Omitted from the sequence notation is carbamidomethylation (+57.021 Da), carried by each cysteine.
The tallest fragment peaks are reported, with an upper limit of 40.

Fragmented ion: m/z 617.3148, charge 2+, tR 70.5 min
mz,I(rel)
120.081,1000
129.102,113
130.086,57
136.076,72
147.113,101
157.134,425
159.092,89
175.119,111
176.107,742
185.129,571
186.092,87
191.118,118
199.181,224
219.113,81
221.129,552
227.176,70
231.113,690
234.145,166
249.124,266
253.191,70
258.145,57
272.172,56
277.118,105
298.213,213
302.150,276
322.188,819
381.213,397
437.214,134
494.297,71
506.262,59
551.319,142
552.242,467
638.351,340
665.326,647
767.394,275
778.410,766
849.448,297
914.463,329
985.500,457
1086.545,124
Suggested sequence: FTAFESGIFSK, 0.90
Mods: none
Chemical formula: C59H84N12O17
Monoisotopic mass: 1232.6077 Da
Matched intensity: 49%
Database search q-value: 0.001
Protein: Dolichyl-diphosphooligosaccharide--protein glycosyltransferase subunit 1 (OST1, P41543)
Neutral mass: 1232.615 Da
Labelled peaks:
imm. F: 120.081
b2-H2O+: 231.113
a2+: 221.129
y9+: 985.500
y3+: 381.213
y6+: 638.351
y8+: 914.463
b3-H2O+: 302.150
y7+: 767.394
b2+: 249.124
y2+: 234.145
y5+: 551.319
y10+: 1086.545
AF-CO internal: 191.118
y1-H2O+: 129.102
FE internal: 277.118
y1+: 147.113
AF internal: 219.113
y4+: 494.297
SGI internal: 258.145
y1-NH3+: 130.086

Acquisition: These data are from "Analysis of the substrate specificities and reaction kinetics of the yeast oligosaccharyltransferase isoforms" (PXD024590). The sample under study is from Saccharomyces cerevisiae. Immunopurified OST complexes (Ost4-1D4 tag) digested by FASP with trypsin; for site occupancy, peptides deglycosylated with EndoH; C18 ZipTip desalting; nanoLC C18 on Q Exactive, HCD data-dependent MS/MS (400–2000 m/z for occupancy, 800–2000 m/z for glycoprofiling). Conditions of this sample: strain: BY4742 derivative; material: purified oligosaccharyltransferase complex; genotype: OST3 complex only (ost6 deletion, OST3 overexpression, OST4-1D4 tag); extract: tryptic peptides, EndoH deglycosylated. Digestion was done with trypsin. Fragmentation was carried out by HCD, with Q Exactive as the instrument.